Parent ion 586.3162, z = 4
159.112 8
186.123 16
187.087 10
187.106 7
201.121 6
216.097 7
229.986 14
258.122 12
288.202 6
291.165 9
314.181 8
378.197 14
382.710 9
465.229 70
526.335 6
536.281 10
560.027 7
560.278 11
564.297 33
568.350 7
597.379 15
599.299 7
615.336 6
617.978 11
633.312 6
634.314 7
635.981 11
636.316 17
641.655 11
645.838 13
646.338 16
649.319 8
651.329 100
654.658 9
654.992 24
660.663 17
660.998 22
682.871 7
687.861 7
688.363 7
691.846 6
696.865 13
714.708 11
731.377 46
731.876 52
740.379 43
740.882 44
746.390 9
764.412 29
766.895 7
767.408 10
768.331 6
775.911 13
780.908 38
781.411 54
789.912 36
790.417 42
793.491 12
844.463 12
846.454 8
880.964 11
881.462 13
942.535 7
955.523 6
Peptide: [Carbamidomethyl]-KQIVAPVPHDSYSVLSVSSSGK, 0.50; alternatively K[Carbamidomethyl]QIVAPVPHDSYSVLSVSSSGK, 0.35
The doubt is over which residue is modified.
Observed mass: 2341.236 Da
Annotated peaks (first sequence): 291.165 [y3], 378.197 [y4], 465.229 [y5], 564.297 [y6], 651.329 [y7], 764.412 [y8], 382.710 [y8^2], 186.123 [b1], 314.181 [b2], 526.335 [b4], 793.491 [b7], 615.336 [b11^2], 696.865 [b12^2], 740.379 [b13^2], 789.912 [b14^2], 846.454 [b15^2], 187.106 [y2-17], 633.312 [y7-18], 649.319 [y13-18^2], 687.861 [b12-18^2], 731.377 [b13-18^2], 780.908 [b14-18^2], 880.964 [b16-18^2], 881.462 [b16-17^2], 781.411 [p^3], 201.121 [int LS], 688.363 [b12-18^2 M+1], 731.876 [b13-18^2 M+1], 740.882 [b13^2 M+1], 790.417 [b14^2 M+1]

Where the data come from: Sample organism: Arabidopsis thaliana. The peptides result from digestion with trypsin.